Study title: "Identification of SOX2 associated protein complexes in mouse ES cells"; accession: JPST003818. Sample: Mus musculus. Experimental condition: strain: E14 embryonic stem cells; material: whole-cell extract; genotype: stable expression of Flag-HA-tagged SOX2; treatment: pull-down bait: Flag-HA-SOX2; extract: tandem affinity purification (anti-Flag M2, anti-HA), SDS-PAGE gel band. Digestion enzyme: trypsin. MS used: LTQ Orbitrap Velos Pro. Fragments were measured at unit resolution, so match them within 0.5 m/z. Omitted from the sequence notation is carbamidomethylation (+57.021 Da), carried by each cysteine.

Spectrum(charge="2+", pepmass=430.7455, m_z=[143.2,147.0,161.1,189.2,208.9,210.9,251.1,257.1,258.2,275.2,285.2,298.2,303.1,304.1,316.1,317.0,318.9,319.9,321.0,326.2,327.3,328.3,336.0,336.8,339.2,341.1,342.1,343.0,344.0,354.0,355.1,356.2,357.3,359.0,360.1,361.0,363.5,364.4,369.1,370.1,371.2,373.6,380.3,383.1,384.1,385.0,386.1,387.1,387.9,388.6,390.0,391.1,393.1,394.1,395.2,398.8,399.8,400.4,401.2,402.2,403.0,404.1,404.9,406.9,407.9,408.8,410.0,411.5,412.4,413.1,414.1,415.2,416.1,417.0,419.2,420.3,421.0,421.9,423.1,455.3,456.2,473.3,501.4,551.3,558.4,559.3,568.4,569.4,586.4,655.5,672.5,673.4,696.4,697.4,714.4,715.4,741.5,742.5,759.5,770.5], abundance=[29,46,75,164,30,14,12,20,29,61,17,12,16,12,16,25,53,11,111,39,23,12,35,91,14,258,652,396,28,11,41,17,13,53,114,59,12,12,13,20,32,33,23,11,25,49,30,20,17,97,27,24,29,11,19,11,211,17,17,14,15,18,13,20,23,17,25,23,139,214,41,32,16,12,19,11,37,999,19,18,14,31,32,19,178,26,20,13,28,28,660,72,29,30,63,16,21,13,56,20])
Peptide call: TSNGLIQK, 99%
Mods: none
Mass error: +0.1 ppm
Explained intensity: 43%
Bond coverage: 7 of 7
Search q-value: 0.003
Neutral mass: 859.476 Da
Fragment annotation: 501.4 = y4 | 558.4 = y5 | 672.5 = y6 | 336.8 = y6^2+ | 759.5 = y7 | 189.2 = b2 | 360.1 = b4 | 473.3 = b5 | 586.4 = b6 | 714.4 = b7 | 258.2 = y2-NH3 | 741.5 = y7-H2O | 568.4 = b6-H2O | 696.4 = b7-H2O | 697.4 = b7-NH3 | 161.1 = a2 | 421.9 = precursor-H2O^2+ | 559.3 = y5 iso1 | 673.4 = y6 iso1 | 715.4 = b7 iso1 | 742.5 = y7-H2O iso1